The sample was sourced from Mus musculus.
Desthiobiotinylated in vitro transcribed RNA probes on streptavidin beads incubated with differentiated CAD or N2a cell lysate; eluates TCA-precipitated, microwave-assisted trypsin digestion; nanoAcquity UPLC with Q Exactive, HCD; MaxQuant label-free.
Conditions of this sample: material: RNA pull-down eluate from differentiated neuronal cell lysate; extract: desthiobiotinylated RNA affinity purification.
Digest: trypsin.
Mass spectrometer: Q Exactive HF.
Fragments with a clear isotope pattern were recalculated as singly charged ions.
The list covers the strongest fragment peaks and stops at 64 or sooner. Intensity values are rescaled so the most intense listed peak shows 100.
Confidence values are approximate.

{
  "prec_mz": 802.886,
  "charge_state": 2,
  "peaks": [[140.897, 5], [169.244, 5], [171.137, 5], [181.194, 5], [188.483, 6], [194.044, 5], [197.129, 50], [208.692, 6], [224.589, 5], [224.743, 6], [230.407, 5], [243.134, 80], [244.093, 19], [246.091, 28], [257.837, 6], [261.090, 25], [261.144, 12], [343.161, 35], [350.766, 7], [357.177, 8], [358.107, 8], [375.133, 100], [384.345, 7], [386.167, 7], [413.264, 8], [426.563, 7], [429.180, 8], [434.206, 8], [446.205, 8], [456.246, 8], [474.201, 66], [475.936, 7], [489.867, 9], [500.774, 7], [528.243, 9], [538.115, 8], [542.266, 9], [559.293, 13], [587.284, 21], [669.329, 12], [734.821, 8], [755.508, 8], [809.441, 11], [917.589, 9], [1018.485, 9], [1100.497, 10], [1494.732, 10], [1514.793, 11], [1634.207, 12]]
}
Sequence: MNEVIVGNDQLMEI - strong, 90%
Matched intensity: 63%
Protein match: Translation initiation factor eIF2B subunit gamma (Eif2b3, B1AUN2)
Position in protein: 439-452
Precursor neutral mass: 1603.757 Da
Explained peaks: b3 375.133, y2-H2O 243.134, b4 474.201, internal NEV 343.161, b2 246.091, internal ME 261.090, b5 587.284, internal NE 244.093, a5 559.293, b6-NH3 669.329, y2 261.144, b10 1100.497, y9 1018.485, internal NEVI 456.246, a4 446.205, internal DQL 357.177, b3-NH3 358.107, internal VGND 386.167